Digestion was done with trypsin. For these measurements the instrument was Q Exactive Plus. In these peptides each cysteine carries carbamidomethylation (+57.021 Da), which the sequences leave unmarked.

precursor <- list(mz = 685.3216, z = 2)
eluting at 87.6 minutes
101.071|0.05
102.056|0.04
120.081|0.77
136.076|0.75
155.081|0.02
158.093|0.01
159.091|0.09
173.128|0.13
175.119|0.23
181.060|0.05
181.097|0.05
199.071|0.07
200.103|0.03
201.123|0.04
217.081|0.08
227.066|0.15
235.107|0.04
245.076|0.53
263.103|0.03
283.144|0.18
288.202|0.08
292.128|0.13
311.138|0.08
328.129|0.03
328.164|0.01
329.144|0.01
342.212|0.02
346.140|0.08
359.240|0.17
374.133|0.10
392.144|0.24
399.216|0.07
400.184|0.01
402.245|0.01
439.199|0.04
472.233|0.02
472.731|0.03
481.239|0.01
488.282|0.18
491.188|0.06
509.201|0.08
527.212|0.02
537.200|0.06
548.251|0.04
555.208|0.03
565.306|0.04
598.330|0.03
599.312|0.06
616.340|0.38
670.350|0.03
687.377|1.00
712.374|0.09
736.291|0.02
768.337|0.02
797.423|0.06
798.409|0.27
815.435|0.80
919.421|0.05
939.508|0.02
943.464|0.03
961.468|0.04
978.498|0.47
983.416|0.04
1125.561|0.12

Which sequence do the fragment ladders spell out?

The neutral mass of the precursor (m/z 685.3216, 2+) is 1368.629 Da.

The y-ion series, read from the C-terminus, with a start of 19.018 (water plus a proton):
y1 175.119: +156.101 = R
y2 288.202: +113.083 = L/I
y3 359.240: +71.038 = A
y4 488.282: +129.042 = E
y5 616.340: +128.058 = Q
y6 687.377: +71.037 = A
y7 815.435: +128.058 = Q
y8 978.498: +163.063 = Y
y9 1125.561: +147.063 = F
Subtracting the last y ion from MH+: 244.07 = a gap consistent with D + E, or M(+15.99) + P

b series, read from the N-terminus, starting from a proton (1.007):
b2 245.076: +244.069 = a gap consistent with D + E, or M(+15.99) + P
b3 392.144: +147.068 = F
b4 555.208: +163.064 = Y

These steps get as far as [gap 244.069]FYQAQEALR, leaving the gaps open. L = Leu or Ile.

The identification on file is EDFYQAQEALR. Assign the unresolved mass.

- ED: calculated 244.070, observed 244.069
Whole peptide: calculated 1368.631 Da, measured 1368.629.

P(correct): 99%
Interpreted peaks: y(6) at 687.377; y(7) at 815.435; immonium F at 120.081; immonium Y at 136.076; b(2) at 245.076; y(8) at 978.498; y(5) at 616.340; y(7)-NH3 at 798.409; b(3) at 392.144; y(1) at 175.119; int. FY-CO at 283.144; y(4) at 488.282; y(3) at 359.240; b(2)-H2O at 227.066; int. YQ at 292.128; y(9) at 1125.561; b(3)-H2O at 374.133; int. FY at 311.138; a(2) at 217.081; y(2) at 288.202; y(7)-H2O^2+ at 399.216; y(7)-H2O at 797.423; y(5)-NH3 at 599.312; b(4)-H2O at 537.200; immonium Q at 101.071; int. FYQ at 439.199; int. DF-CO at 235.107; y(8)-NH3 at 961.468; a(1) at 102.056; y(6)-NH3 at 670.350; int. QA at 200.103; int. DF at 263.103; y(5)-H2O at 598.330; b(4) at 555.208; y(3)-NH3 at 342.212; a(4) at 527.212; b(6)-H2O at 736.291; int. QAQ at 328.164; int. AQEA at 400.184; y(1)-NH3 at 158.093; y(8)-NH3^2+ at 481.239; int. AQE at 329.144
Looks chimeric with: SLAEM[Oxidation]HSQSQNLFYLNR, charge 3, m/z 685.33; its peaks: b(2) at 201.123; y(3) at 402.245; y(4) at 565.306; y(5) at 712.374; y(7) at 939.508